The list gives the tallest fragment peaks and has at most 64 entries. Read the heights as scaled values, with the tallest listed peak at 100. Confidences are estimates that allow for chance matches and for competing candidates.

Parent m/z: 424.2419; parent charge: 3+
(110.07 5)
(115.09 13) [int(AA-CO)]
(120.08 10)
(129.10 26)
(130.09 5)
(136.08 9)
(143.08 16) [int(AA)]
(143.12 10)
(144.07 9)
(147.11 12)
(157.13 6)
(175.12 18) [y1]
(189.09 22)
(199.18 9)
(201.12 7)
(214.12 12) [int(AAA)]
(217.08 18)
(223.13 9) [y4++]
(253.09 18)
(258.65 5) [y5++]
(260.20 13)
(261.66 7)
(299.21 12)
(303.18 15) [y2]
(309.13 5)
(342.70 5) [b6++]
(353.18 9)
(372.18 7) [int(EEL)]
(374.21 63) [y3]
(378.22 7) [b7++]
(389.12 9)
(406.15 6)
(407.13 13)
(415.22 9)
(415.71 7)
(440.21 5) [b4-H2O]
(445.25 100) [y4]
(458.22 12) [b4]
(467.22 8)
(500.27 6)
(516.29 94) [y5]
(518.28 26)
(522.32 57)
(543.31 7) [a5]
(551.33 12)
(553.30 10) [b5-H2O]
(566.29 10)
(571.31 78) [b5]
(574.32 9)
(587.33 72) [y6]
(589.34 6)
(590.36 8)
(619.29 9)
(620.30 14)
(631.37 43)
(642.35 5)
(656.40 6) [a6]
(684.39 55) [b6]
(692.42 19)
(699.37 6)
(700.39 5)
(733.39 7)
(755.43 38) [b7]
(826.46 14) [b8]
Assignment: KAEELLAAAAQR [0.99]
Modifications: none; Chemical formula: C54H95N17O18; Error: -0.2 ppm; Intensity explained: 57%

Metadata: Conditions of this sample: run type: standard. Fragmentation was carried out by HCD. The sample consists of synthetic peptides.